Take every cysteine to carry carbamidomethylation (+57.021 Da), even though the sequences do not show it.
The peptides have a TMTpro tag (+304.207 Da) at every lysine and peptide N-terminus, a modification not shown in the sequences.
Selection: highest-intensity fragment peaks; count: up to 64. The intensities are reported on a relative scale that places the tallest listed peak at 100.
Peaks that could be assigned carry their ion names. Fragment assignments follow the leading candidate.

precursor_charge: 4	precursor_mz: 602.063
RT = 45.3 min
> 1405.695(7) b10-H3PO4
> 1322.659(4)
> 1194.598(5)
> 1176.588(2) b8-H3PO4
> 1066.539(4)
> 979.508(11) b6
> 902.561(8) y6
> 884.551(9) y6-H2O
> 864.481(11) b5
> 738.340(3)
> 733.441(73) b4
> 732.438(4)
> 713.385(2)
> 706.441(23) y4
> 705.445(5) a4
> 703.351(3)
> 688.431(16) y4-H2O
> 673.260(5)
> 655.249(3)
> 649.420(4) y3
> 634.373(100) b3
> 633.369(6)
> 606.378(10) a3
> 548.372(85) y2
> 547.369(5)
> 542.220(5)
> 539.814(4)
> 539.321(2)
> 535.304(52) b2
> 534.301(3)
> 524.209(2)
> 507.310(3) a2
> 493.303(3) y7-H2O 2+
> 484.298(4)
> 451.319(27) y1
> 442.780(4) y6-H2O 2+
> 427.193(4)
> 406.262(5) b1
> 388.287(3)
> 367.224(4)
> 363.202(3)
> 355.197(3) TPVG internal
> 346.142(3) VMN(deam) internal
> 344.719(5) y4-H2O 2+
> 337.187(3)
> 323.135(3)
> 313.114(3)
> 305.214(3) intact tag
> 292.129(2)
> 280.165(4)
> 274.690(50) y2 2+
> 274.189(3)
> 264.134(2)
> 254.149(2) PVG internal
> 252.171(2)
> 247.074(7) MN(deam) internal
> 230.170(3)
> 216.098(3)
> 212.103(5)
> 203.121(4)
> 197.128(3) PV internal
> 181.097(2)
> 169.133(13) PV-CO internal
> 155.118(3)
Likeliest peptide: TEVVMN(deam)S(ph)QQTPVGTPK (very likely)
Mods: deamidation on N6 and phosphorylation on S7; Matched intensity: 82%; Backbone bonds with an ion: 11 of 15; Organism: Homo sapiens

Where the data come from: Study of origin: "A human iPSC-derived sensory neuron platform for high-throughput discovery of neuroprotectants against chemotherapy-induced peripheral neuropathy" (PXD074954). Origin (species): Homo sapiens. Experimental condition: run type: fraction series; extract: Fe-NTA phosphopeptide enrichment; fraction: 4. The peptides result from digestion with trypsin. Data were collected with HCD fragmentation on Orbitrap Ascend.